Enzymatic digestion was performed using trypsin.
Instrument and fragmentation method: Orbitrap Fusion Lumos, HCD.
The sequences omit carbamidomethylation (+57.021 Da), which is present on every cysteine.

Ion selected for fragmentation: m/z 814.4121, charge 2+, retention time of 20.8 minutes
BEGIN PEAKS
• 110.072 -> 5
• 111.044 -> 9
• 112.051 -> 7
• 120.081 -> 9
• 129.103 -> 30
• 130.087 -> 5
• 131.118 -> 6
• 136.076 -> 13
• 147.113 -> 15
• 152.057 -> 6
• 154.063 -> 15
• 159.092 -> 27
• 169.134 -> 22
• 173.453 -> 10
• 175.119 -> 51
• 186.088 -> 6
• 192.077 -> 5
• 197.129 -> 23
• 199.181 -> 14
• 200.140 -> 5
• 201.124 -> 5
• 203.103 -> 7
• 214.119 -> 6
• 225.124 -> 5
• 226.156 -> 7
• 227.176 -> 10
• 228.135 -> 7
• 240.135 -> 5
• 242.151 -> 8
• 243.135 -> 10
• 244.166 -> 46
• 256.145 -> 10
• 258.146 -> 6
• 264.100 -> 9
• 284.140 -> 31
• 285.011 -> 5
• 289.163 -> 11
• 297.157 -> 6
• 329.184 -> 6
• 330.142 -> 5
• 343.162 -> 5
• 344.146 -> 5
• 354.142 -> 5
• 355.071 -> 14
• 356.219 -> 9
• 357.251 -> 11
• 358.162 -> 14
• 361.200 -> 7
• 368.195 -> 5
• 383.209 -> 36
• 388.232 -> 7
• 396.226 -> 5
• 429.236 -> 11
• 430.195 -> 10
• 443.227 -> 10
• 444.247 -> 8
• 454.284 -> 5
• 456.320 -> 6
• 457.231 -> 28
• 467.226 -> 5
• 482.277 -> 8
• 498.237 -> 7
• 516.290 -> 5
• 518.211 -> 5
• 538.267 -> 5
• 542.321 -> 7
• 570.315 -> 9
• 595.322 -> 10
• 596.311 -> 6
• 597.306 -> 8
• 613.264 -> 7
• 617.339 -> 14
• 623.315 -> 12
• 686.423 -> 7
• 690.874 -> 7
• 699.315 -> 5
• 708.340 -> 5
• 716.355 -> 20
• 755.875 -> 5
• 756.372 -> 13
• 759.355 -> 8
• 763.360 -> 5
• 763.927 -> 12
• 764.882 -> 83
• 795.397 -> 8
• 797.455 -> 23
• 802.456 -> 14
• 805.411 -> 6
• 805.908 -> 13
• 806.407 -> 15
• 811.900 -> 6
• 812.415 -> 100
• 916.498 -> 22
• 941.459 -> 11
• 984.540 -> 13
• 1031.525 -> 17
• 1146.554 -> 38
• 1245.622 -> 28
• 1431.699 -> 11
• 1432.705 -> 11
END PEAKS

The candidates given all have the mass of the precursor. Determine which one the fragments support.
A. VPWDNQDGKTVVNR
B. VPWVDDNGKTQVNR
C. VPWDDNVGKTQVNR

Select B (VPWVDDNGKTQVNR). b and y ion matches: 11 for A, 18 for B and 15 for C.

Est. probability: 99%
Assignments:
y1: 175.119
y2: 289.163
y3: 388.232
y4: 516.290
y5: 617.339
y7: 802.456
y8: 916.498
y9: 1031.525
y10: 1146.554
y11: 1245.622
y11²⁺: 623.315
y12: 1431.699
y12²⁺: 716.355
y13²⁺: 764.882
b2: 197.129
b3: 383.209
b4: 482.277
b5: 597.306
y13-H2O²⁺: 755.875
y13-NH3²⁺: 756.372
a2: 169.134
a4: 454.284
p-H2O²⁺: 805.411
p-NH3²⁺: 805.908
internal-TQV: 329.184
internal-TQVN: 443.227
internal-PWVD: 498.237
internal-PWVDD: 613.264
Imm-W: 159.092
p-NH3²⁺ isotope: 806.407
y12 isotope: 1432.705